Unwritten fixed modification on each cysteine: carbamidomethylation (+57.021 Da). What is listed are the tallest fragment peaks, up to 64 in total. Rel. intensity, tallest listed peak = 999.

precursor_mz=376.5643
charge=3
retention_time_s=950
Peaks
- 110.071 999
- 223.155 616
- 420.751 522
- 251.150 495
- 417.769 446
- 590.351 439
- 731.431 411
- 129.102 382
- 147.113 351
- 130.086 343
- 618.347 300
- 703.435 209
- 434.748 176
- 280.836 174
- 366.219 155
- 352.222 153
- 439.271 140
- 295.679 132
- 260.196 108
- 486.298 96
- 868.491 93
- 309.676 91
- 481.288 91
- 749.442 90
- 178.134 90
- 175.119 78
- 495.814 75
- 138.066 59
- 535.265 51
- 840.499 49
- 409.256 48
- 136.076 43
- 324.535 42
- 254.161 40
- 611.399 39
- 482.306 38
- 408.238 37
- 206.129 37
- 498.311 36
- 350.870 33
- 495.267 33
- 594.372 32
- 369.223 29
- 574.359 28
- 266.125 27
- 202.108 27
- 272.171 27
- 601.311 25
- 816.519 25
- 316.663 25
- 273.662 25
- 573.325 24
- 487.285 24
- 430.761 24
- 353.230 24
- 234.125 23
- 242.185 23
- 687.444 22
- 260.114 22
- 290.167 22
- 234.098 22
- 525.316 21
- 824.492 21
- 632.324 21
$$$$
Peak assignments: 110.071 (imm(H)); 223.155 (a2+); 251.150 (b2+); 731.431 (b7+); 129.102 (y1-H2O+); 147.113 (y1+); 130.086 (y1-NH3+); 618.347 (PRVAGH internal); 703.435 (a7+); 434.748 (b8++); 366.219 (b7++); 439.271 (y8++); 260.196 (y2+); 486.298 (b4-H2O+); 868.491 (b8+); 481.288 (PRVAG internal); 495.814 (y9++); 840.499 (a8+); 254.161 (PR internal); 266.125 (AGH internal); 430.761 (y8-NH3++); 353.230 (PRV internal); 242.185 (y2-H2O+); 525.316 (y5+)
Suggested sequence: HLPRVAGHIK
Probability: 99%
Modified residues: none
Chemical formula: C51H86N18O11
Precursor mass error: -1.1 ppm
Share of listed intensity explained: 62%

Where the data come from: Conditions of this sample: run type: standard. Fragmented by HCD. The sample consists of synthetic peptides.